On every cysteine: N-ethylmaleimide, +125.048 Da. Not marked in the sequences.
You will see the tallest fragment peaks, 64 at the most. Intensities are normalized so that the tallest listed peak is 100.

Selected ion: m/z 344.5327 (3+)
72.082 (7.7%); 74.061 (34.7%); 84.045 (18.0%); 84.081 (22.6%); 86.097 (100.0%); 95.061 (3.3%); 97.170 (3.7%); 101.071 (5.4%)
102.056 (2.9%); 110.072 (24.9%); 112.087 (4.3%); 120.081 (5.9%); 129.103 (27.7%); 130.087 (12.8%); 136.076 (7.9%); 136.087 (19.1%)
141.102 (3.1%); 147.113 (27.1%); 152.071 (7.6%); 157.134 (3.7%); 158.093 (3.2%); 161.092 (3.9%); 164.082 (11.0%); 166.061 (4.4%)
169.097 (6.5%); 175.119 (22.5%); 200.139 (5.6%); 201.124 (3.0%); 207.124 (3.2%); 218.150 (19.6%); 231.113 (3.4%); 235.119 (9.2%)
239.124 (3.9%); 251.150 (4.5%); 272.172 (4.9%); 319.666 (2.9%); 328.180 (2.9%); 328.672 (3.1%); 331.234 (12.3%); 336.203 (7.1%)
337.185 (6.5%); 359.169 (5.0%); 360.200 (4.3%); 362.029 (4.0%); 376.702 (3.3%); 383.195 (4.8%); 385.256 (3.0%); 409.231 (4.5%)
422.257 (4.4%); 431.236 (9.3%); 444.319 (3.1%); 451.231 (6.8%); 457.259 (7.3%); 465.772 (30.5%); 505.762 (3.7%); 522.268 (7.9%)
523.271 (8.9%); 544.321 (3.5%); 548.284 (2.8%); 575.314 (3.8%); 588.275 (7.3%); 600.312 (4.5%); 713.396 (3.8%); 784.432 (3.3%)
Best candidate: TSRDQLLAK (prob. 0.99)
Mods: none; Chemical formula: C43H78N14O15; Matched intensity: 57%; Bonds covered: 6 of 8; Source protein: Ctr9, isoform A (Ctr9, Q7K0X3); Position in protein: 869-877; Neutral mass: 1030.576 Da; Residues whose order the peaks leave open: R3-Q5
Peak annotations: y1^2 at 74.06, Imm-Q-NH3 at 84.05, Imm-K-NH3 at 84.08, Imm-L/I at 86.10, Imm-Q at 101.07, Imm-R-NH3 at 112.09, y1-H2O at 129.10, y1-NH3 at 130.09, y1 at 147.11, a2 at 161.09, y2-H2O at 200.14, y2-NH3 at 201.12, y2 at 218.15, y3 at 331.23, internal SRD at 359.17, y7^2 at 422.26, y4 at 444.32, y8-NH3^2 at 457.26, y8^2 at 465.77, b5 at 588.28

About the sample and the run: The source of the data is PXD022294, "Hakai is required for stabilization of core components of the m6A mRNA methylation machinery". This one is from Drosophila melanogaster. Experimental condition: strain: S2R+; material: cells; genotype: control knockdown (lacZ dsRNA). Proteolysis was carried out with trypsin. Recorded with HCD fragmentation (instrument: Q Exactive Plus).